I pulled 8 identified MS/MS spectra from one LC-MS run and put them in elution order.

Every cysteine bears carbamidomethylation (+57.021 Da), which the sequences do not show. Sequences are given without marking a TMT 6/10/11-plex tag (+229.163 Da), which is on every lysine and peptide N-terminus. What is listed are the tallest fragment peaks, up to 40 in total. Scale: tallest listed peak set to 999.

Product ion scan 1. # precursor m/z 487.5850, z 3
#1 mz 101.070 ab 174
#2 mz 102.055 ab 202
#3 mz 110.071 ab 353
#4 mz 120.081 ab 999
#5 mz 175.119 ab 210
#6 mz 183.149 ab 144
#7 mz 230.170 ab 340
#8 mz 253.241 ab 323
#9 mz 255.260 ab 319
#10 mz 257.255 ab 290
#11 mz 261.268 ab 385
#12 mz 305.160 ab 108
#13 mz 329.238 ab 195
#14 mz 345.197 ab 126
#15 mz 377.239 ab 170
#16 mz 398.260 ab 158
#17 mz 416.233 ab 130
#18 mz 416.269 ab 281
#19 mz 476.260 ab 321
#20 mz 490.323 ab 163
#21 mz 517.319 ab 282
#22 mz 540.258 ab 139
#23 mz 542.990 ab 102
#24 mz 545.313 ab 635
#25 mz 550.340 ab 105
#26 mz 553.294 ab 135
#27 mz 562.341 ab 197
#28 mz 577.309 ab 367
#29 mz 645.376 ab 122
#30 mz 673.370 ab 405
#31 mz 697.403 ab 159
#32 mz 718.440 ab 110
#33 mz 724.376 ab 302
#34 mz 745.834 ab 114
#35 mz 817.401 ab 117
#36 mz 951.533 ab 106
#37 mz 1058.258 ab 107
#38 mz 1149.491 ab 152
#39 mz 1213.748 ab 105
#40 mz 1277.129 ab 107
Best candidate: VSEQFTAM(+15.99)FR 99%
Ions assigned: 101.07 Imm-Q, 102.06 Imm-E, 120.08 Imm-F, 175.12 y1, 230.17 tag ion, 305.16 y2-NH3, 329.24 b1, 398.26 b2-H2O, 416.27 b2, 476.26 y4-CH4SO, 517.32 a3, 540.26 y4, 545.31 b3, 577.31 y5-CH4SO, 645.38 a4, 673.37 b4, 724.38 y6-CH4SO

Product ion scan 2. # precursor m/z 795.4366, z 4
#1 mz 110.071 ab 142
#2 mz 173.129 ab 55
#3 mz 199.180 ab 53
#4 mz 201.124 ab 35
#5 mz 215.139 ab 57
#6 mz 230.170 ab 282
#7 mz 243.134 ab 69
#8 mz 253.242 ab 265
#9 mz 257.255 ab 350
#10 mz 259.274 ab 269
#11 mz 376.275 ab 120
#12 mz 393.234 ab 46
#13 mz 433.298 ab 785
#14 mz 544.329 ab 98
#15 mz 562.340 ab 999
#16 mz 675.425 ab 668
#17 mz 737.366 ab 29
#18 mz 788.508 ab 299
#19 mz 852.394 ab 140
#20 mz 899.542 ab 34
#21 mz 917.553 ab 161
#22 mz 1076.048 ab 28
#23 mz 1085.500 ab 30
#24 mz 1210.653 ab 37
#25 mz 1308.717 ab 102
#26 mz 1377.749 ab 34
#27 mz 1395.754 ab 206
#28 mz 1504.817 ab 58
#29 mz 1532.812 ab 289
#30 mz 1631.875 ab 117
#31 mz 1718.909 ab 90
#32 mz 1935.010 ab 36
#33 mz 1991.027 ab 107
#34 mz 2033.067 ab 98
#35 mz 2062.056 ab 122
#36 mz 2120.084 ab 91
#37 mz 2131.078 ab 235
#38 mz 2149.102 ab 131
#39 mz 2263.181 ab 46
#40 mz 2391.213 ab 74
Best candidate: YNTEDKVSHVSTGGGASLELLEGK 99%
Ions assigned: 110.07 Imm-H, 173.13 internal SL-CO, 201.12 internal SL, 215.14 internal LE-CO, 230.17 tag ion, 243.13 internal LE, 376.28 y1, 393.23 b1, 433.30 y2, 544.33 y3-H2O, 562.34 y3, 675.43 y4, 737.37 b4, 788.51 y5, 852.39 b5, 899.54 y6-H2O, 917.55 y6, 1308.72 b7, 1377.75 b8-H2O, 1395.75 b8, 1504.82 a9, 1532.81 b9, 1631.88 b10, 1718.91 b11, 1991.03 b15, 2062.06 b16, 2131.08 b17-H2O, 2149.10 b17, 2391.21 b19

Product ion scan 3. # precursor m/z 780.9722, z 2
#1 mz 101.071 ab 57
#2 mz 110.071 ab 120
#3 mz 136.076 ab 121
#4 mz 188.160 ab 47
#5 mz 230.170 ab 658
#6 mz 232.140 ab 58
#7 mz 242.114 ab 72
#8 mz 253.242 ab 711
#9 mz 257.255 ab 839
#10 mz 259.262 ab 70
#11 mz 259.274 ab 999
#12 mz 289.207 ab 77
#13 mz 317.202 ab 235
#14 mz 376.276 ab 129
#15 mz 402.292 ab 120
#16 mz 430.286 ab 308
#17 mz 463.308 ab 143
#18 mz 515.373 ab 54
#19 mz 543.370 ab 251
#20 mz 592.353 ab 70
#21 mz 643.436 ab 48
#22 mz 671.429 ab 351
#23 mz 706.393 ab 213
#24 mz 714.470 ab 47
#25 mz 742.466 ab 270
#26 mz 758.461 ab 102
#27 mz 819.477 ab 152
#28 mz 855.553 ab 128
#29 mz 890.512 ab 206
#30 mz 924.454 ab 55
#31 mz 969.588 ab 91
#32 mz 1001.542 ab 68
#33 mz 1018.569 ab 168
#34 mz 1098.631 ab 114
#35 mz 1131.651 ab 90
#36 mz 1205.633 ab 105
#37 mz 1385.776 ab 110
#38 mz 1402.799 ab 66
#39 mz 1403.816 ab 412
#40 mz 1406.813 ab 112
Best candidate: SLLQALNESK 99%
Ions assigned: 101.07 Imm-Q, 230.17 tag ion, 289.21 a1, 317.20 b1, 376.28 y1, 402.29 a2, 430.29 b2, 463.31 y2, 515.37 a3, 543.37 b3, 592.35 y3, 643.44 a4, 671.43 b4, 706.39 y4, 714.47 a5, 742.47 b5, 819.48 y5, 855.55 b6, 890.51 y6, 969.59 b7, 1001.54 y7-NH3, 1018.57 y7, 1098.63 b8, 1131.65 y8

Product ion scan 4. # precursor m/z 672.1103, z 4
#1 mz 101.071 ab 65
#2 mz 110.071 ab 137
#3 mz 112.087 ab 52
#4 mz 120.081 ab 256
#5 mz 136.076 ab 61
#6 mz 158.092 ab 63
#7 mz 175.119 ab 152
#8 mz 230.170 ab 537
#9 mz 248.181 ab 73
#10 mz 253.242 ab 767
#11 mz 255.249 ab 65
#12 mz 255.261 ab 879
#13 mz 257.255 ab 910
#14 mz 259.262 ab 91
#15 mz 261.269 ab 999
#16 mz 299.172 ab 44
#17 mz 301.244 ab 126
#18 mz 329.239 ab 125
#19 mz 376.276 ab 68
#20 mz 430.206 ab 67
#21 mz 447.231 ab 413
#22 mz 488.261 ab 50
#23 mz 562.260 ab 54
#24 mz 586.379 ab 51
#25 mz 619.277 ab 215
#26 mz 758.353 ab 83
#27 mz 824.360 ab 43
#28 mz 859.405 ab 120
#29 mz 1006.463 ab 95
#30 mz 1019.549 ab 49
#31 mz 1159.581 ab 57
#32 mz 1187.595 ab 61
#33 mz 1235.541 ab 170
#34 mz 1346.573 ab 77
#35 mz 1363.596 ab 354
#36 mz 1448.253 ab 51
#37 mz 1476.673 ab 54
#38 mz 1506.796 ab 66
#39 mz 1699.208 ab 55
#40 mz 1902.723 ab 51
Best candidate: VIKDFMIQGGDFTRGDGTGGR 90%
Ions assigned: 101.07 Imm-Q, 112.09 Imm-R-NH3, 120.08 Imm-F, 158.09 y1-NH3, 175.12 y1, 230.17 tag ion, 299.17 internal IQG, 301.24 a1, 329.24 b1, 430.21 y5-NH3, 447.23 y5, 562.26 y6, 586.38 internal IKD, 619.28 y7, 758.35 y8-NH3, 859.41 y9-NH3, 1006.46 y10-NH3, 1235.54 y13-NH3, 1363.60 y14-NH3, 1476.67 y15-NH3

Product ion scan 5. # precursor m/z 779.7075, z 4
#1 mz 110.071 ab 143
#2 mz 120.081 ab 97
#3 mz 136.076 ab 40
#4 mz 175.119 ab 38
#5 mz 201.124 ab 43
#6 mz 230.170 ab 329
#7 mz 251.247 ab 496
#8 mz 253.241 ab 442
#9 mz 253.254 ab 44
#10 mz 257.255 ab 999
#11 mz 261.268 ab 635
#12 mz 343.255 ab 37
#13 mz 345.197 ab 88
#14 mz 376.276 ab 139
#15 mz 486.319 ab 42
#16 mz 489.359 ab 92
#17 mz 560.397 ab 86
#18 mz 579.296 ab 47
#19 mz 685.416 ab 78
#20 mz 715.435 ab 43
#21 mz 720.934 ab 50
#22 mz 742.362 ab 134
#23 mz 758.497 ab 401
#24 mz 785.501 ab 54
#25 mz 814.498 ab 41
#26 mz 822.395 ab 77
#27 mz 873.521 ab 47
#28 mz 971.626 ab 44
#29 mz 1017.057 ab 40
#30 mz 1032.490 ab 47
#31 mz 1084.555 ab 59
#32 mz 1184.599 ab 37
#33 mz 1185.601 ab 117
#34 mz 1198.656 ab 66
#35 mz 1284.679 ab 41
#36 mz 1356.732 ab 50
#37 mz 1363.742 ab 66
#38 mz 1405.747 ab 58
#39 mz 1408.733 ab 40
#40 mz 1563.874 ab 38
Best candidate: DGKLVINGNAITVFGERDPTAIK 90%
Ions assigned: 120.08 Imm-F, 230.17 tag ion, 345.20 b1, 376.28 y1, 486.32 b5²⁺, 489.36 y2, 560.40 y3, 685.42 b9²⁺, 720.93 b10²⁺, 758.50 y5, 873.52 y6, 971.63 b5, 1198.66 y9-NH3

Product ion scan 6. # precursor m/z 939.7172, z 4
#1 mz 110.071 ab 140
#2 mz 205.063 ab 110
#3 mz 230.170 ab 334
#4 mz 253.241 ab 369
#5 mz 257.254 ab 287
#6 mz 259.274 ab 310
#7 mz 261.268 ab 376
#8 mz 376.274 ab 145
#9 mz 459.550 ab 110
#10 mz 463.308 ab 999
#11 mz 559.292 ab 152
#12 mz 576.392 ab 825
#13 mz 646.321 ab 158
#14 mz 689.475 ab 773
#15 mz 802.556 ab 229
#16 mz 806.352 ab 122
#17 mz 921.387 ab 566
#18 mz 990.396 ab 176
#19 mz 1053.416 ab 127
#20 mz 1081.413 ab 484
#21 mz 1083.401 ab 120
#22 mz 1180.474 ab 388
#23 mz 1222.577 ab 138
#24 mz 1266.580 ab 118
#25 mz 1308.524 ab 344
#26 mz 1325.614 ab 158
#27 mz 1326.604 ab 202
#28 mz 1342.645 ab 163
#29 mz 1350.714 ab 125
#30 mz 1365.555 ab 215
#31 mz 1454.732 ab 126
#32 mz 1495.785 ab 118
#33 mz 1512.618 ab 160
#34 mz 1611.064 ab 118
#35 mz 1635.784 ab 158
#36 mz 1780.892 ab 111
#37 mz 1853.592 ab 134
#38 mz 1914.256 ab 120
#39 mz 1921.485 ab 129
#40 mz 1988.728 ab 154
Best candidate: EAESCDCVQGFQLTHSLGGGTGAGM(+15.99)GTLLISK 90%
Ions assigned: 110.07 Imm-H, 205.06 internal GM(+15.99), 230.17 tag ion, 376.27 y1, 463.31 y2, 559.29 b3, 576.39 y3, 646.32 b4, 689.48 y4, 802.56 y5, 806.35 b5, 921.39 b6, 1053.42 a7, 1081.41 b7, 1180.47 b8, 1308.52 b9, 1365.56 b10, 1512.62 b11

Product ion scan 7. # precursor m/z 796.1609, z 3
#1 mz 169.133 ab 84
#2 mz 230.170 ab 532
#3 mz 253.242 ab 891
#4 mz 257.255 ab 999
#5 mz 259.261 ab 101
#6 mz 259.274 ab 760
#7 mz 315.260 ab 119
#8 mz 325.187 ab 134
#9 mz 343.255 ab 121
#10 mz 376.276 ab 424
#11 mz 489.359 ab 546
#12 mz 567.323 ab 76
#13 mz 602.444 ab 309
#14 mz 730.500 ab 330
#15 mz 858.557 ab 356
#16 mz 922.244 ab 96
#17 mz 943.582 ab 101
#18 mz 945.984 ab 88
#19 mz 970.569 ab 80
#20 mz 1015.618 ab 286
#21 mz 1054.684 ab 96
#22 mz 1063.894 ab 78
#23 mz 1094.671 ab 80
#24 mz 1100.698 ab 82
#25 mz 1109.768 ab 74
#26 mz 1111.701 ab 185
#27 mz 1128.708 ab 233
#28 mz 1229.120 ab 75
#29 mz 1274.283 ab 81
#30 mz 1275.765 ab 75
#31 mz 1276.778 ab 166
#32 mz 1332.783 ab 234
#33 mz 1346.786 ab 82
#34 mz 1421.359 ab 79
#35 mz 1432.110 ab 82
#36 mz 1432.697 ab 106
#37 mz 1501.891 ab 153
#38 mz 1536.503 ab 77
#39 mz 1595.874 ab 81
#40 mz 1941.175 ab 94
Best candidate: IGKEEIFGPVQQIIK 99%
Ions assigned: 230.17 tag ion, 315.26 a1, 325.19 internal PVQ, 343.26 b1, 376.28 y1, 489.36 y2, 602.44 y3, 730.50 y4, 858.56 y5, 1015.62 b5, 1054.68 y7, 1094.67 y8-NH3, 1111.70 y8, 1128.71 b6, 1275.77 b7, 1332.78 b8

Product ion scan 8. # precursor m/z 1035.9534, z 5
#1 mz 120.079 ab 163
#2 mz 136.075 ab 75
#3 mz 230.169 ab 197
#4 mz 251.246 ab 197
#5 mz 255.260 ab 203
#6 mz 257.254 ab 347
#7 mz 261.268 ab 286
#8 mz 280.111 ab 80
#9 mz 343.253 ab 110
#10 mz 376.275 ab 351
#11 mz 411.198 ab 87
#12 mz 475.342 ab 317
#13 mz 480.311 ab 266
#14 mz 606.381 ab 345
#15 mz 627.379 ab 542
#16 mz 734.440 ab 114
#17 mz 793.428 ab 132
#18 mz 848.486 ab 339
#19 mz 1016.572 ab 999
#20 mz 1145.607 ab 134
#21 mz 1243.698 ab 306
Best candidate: IHFPLATYAPVISAEKAYHEQLSVAEITNACFEPANQMVK 90%
Ions assigned: 120.08 Imm-F, 136.08 Imm-Y, 230.17 tag ion, 343.25 b1, 376.28 y1, 411.20 internal PANQ, 475.34 y2, 480.31 b2, 606.38 y3, 627.38 b3, 734.44 y4, 848.49 y5, 1016.57 y7, 1145.61 y8, 1243.70 b9

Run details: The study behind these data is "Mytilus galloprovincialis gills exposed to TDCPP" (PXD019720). Organism: Mytilus galloprovincialis. Sample details: run type: fraction series; material: gills; mixed conditions: control, solvent control (acetone) and TDCPP 10 µg/L at 7 and 28 days; extract: high pH reversed-phase peptide fraction; fraction: fraction 7. Digest: trypsin. Instrument = LTQ Orbitrap Elite.